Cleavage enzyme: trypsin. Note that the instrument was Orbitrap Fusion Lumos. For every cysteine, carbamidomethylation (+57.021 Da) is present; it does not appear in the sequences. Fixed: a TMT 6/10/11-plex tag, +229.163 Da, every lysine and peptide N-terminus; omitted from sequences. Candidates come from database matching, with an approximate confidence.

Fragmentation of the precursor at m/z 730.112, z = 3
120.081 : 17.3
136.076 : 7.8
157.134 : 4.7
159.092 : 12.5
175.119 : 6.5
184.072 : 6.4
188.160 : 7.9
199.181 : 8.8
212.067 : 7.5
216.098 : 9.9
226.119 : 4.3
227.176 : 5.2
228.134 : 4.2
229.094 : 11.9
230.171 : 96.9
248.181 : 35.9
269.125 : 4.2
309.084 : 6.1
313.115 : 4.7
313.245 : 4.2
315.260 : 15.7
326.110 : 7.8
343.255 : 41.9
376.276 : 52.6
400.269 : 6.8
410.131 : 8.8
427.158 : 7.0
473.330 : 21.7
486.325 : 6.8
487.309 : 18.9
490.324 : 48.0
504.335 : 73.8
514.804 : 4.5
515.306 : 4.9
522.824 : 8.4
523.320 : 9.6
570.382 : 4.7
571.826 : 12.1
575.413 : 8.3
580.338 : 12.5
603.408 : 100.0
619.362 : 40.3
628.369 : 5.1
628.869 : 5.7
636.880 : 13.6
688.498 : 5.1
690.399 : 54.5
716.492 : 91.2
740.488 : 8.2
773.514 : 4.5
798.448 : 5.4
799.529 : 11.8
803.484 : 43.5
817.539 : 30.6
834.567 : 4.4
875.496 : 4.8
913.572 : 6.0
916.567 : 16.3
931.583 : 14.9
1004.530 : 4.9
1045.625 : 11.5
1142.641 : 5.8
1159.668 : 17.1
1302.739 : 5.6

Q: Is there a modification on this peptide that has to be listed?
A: The answer is no.

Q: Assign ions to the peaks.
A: y(1) (376.276); y(2) (504.335); y(3) (619.362); y(4) (690.399); y(5) (803.484); y(6) (916.567); b(1) (343.255); b(2) (490.324); b(3) (603.408); b(4) (716.492); b(5) (817.539); b(6) (931.583); b(7) (1045.625); b(8) (1159.668); y(2)-H2O (486.325); y(2)-NH3 (487.309); b(5)-H2O (799.529); b(6)-H2O (913.572); b(8)-NH3 (1142.641); a(1) (315.260); a(3) (575.413); a(4) (688.498); internal LL-CO (199.181); internal TN (216.098); internal LL (227.176); internal NL (228.134); internal NN (229.094); F immonium (120.081); tag ion (230.171)

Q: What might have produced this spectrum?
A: IFLLTNNNLLLADQK (prob. 0.99)

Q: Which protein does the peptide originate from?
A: Unconventional myosin-Ib (Myo1b, P46735), residues 978 to 992.